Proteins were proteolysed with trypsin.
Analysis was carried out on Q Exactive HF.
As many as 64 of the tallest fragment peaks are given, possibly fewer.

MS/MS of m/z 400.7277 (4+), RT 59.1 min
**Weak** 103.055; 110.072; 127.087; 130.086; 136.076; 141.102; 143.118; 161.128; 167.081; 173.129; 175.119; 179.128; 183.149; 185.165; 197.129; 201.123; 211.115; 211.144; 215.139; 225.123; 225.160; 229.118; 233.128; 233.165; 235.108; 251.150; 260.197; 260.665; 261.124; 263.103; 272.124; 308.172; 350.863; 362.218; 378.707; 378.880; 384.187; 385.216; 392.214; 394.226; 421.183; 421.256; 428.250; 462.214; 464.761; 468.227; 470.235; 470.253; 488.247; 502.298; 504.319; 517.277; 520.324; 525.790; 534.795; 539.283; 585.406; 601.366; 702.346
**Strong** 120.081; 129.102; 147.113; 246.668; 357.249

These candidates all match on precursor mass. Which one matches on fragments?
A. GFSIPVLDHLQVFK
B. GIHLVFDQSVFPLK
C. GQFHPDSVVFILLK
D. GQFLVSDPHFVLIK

GIHLVFDQSVFPLK (B). Matching b and y ions: 2 for A, 9 for B, 2 for C and 2 for D.

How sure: 99%
Explained peaks:
147.113 → y1
260.197 → y2
357.249 → y3
179.128 → y3++
504.319 → y4
308.172 → b3
421.256 → b4
520.324 → b5
260.665 → b5++
129.102 → y1-H2O
130.086 → y1-NH3
143.118 → a2
183.149 → internal-PL-CO
211.144 → internal-PL
235.108 → internal-FD-CO
251.150 → internal-IH
263.103 → internal-FD
110.072 → Imm-H
120.081 → Imm-F